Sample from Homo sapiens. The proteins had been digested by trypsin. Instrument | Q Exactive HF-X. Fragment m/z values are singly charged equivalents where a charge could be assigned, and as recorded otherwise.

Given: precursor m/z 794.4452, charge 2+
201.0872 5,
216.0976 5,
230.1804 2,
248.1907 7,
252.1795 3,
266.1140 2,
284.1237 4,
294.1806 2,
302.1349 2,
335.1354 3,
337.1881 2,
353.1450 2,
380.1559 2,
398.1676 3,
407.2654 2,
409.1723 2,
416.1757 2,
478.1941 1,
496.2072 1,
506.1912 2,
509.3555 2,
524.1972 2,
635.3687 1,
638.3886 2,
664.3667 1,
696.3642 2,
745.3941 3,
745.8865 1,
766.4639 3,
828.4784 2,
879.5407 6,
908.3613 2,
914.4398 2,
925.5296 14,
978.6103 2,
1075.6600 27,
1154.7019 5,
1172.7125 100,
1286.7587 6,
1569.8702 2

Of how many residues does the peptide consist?
The peptide is 14 residues long.

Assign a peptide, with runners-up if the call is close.
EATNPPVIQEEK[Label:2H(4)]PK[Label:2H(4)] (confidence 0.99)

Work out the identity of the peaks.
201.09 (b2), 216.10 (TN internal), 230.18 (y2-H2O), 248.19 (y2), 284.12 (b3-H2O), 294.18 (PPV internal), 302.13 (b3), 398.17 (b4-H2O), 407.27 (PPVI internal), 416.18 (b4), 496.21 (b5-NH3), 509.36 (y4), 635.37 (y11-NH3(2+)), 664.37 (PPVIQE internal), 879.54 (y7), 978.61 (y8), 1075.66 (y9), 1154.70 (y10-H2O), 1172.71 (y10), 1286.76 (y11)

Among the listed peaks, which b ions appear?
b2, b3 and b4.

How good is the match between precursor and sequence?
That is an error of +0.2 ppm, since the calculated m/z is 794.4451.

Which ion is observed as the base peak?
What appears at m/z 1172.7125 is y10, namely the last 10 residues (PPVIQEEKPK), charge 1+.

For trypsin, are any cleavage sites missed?
The peptide contains none.